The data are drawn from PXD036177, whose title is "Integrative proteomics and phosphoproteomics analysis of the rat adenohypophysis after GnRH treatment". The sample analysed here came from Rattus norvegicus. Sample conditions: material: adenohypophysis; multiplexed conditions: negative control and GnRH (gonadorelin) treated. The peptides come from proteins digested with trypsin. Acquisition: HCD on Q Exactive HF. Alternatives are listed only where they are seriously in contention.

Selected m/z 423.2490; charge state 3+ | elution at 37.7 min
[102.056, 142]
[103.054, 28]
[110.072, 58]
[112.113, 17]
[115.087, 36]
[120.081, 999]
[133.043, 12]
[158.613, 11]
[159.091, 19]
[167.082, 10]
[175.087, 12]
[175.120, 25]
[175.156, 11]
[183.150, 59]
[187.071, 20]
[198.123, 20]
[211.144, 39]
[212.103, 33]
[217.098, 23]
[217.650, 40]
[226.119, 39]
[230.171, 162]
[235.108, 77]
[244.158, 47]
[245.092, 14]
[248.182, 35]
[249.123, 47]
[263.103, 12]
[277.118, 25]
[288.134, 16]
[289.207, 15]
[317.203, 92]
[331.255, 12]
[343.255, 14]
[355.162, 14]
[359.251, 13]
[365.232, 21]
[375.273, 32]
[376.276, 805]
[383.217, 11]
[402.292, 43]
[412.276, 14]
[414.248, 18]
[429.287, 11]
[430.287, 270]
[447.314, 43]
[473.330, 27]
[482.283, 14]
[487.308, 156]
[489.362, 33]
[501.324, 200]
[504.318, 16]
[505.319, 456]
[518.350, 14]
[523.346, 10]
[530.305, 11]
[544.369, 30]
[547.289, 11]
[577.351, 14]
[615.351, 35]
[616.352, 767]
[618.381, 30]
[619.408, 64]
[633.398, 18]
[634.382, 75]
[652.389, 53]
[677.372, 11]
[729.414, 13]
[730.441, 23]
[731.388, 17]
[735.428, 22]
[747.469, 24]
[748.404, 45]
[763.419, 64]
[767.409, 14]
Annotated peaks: 120.081 [imm F], 376.276 [y1], 616.352 [b4], 505.319 [y2], 430.287 [b2], 501.324 [b3], 230.171 [tag ion], 487.308 [y2-H2O], 102.056 [imm E], 317.203 [b1], 235.108 [int DF-CO], 634.382 [y3-H2O], 763.419 [b5], 652.389 [y3], 249.123 [int FE-CO], 244.158 [y2-H2O(2+)], 402.292 [a2], 473.330 [a3], 277.118 [int FE], 735.428 [a5], 187.071 [int AD], 289.207 [a1], 412.276 [b2-H2O], 767.409 [y4], 359.251 [y1-NH3], 263.103 [int DF]
ID: [+229.1629]-SLADFEK[+229.1629] 99%
Formula: C52[13C]8H96N10[15N]2O17
Monoisotopic mass: 1266.7225 Da
Bonds covered: 6 of 6
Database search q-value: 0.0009
Measured neutral mass: 1266.725 Da